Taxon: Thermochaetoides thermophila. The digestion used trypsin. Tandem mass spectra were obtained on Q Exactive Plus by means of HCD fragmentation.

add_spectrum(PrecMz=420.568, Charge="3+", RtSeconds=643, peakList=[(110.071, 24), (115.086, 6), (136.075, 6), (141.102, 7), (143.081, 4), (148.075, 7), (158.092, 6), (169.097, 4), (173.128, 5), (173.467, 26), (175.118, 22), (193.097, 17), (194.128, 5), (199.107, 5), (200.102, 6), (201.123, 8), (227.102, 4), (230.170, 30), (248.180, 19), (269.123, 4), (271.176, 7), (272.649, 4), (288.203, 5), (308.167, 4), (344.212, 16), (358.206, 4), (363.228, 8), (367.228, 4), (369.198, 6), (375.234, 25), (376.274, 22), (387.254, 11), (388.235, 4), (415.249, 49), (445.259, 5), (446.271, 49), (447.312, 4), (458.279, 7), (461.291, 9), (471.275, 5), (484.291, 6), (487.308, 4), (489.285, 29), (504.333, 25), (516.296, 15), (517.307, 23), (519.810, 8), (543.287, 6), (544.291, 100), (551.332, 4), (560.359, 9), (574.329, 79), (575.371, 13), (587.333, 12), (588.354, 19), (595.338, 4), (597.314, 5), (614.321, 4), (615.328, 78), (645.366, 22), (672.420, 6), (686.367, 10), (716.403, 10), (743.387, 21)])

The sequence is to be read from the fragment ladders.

Precursor: m/z 420.568; charge: 3+; neutral mass: 1258.682 Da.

y ladder (C-terminus first), start = water + proton (19.018):
y1 175.118: +156.100 = R
y2 288.203: +113.085 = L/I
y3 375.234: +87.031 = S
y4 446.271: +71.037 = A
y5 517.307: +71.036 = A
y6 574.329: +57.022 = G
y7 645.366: +71.037 = A
y8 716.403: +71.037 = A
Remainder from the last y ion to MH+: 543.29 = perhaps Q + W, after taking off the terminal +229.16 (order unknown)

b ions in order from the N-terminus, measured from a proton (1.007):
b1 344.212: +343.205 = N with the terminal +229.16
b2 415.249: +71.037 = A
b3 544.291: +129.042 = E
b4 615.328: +71.037 = A
b5 686.367: +71.039 = A
b6 743.387: +57.020 = G

Peptide match [TMT6plex]-NAEAAGAASIR; calc. mass 1258.683 Da. The steps do not tell L from I, so the letters chosen there are not shown by the ladders.

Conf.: 0.99
Fragment matches: 115.086 [AA-CO internal] | 143.081 [AA internal] | 158.092 [y1-NH3] | 173.128 [SI-CO internal] | 175.118 [y1] | 200.102 [AAG internal] | 201.123 [SI internal] | 230.170 [cleaved tag] | 271.176 [y2-NH3] | 288.203 [y2] | 344.212 [b1] | 358.206 [y3-NH3] | 375.234 [y3] | 387.254 [a2] | 415.249 [b2] | 446.271 [y4] | 516.296 [a3] | 517.307 [y5] | 544.291 [b3] | 574.329 [y6] | 587.333 [a4] | 597.314 [b4-H2O] | 615.328 [b4] | 645.366 [y7] | 686.367 [b5] | 716.403 [y8] | 743.387 [b6]